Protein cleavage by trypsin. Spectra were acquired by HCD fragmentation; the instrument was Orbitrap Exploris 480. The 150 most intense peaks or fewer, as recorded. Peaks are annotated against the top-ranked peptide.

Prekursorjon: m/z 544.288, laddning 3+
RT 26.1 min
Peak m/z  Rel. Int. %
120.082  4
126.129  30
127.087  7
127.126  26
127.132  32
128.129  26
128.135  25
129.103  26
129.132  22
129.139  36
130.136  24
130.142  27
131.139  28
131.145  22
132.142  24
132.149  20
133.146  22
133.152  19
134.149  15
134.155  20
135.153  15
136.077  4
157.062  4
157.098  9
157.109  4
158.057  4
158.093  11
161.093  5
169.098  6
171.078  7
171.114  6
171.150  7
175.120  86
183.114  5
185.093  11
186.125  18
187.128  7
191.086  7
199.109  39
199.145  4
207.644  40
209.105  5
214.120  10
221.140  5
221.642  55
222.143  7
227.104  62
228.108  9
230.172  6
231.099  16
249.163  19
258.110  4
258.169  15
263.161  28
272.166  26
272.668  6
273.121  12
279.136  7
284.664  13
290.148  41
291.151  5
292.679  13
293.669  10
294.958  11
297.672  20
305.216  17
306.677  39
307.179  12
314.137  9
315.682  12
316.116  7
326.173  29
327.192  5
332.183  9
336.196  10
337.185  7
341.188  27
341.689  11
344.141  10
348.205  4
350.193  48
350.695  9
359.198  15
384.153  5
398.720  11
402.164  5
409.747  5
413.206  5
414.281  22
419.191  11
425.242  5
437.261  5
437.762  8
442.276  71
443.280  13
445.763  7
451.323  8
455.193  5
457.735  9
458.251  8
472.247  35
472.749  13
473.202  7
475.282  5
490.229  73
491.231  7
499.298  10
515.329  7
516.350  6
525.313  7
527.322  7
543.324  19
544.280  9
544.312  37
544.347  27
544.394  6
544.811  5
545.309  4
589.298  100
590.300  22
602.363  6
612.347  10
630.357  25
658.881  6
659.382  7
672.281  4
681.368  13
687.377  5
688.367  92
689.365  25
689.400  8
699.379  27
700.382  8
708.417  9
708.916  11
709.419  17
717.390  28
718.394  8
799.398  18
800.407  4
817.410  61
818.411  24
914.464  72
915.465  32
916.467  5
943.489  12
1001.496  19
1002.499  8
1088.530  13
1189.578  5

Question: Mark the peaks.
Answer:
mz,ion
126.129,tag reporter
127.126,tag reporter
127.132,tag reporter
128.129,tag reporter
128.135,tag reporter
129.132,tag reporter
129.139,tag reporter
130.136,tag reporter
130.142,tag reporter
131.139,tag reporter
131.145,tag reporter
132.142,tag reporter
132.149,tag reporter
133.146,tag reporter
133.152,tag reporter
134.149,tag reporter
134.155,tag reporter
135.153,tag reporter
157.098,int. SP-CO
157.109,y1-H2O
158.093,y1-NH3
171.114,int. VA
171.150,int. VV-CO
175.120,y1
185.093,int. SP
199.109,int. PE-CO
199.145,int. VV
221.642,b1++
222.143,b1++ M+1
227.104,int. PE
228.108,int. PE M+1
263.161,b2-H2O++
272.166,b2++
272.668,b2++ M+1
273.121,y2-NH3
290.148,y2
291.151,y2 M+1
305.216,intact tag
306.677,b3-H2O++
307.179,b3-H2O++ M+1
314.137,int. SPE
315.682,b3++
316.116,int. AED
326.173,int. PEV
350.193,b4-H2O++
350.695,b4-H2O++ M+1
359.198,b4++
398.720,b5-H2O++
402.164,y3-NH3
413.206,int. SPEV
414.281,a1
419.191,y3
425.242,int. PEVV
442.276,b1
443.280,b1 M+1
457.735,y8++
472.247,b6++
472.749,b6++ M+1
473.202,y4-NH3
490.229,y4
491.231,y4 M+1
515.329,a2
525.313,b2-H2O
589.298,y5
590.300,y5 M+1
602.363,a3
612.347,b3-H2O
630.357,b3
688.367,y6
689.365,y6 M+1
689.400,a4
699.379,b4-H2O
700.382,b4-H2O M+1
717.390,b4
718.394,b4 M+1
799.398,y7-H2O
800.407,y7-H2O M+1
817.410,y7
818.411,y7 M+1
914.464,y8
915.465,y8 M+1
916.467,y8 M+2
943.489,b6
1001.496,y9
1002.499,y9 M+1
1088.530,y10
1189.578,y11

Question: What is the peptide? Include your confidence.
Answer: {"[TMTpro]-HTSSPEVVAEDR": "99%"}

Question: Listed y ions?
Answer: y1, y2, y3, y4, y5, y6, y7, y8, y9, y10 and y11.

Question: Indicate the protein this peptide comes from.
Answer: Rho family-interacting cell polarization regulator 1 (Ripor1, Q68FE6), residues 872 to 883.

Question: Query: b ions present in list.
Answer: b1, b2, b3, b4 and b6.

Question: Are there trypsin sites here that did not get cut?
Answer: No site was missed.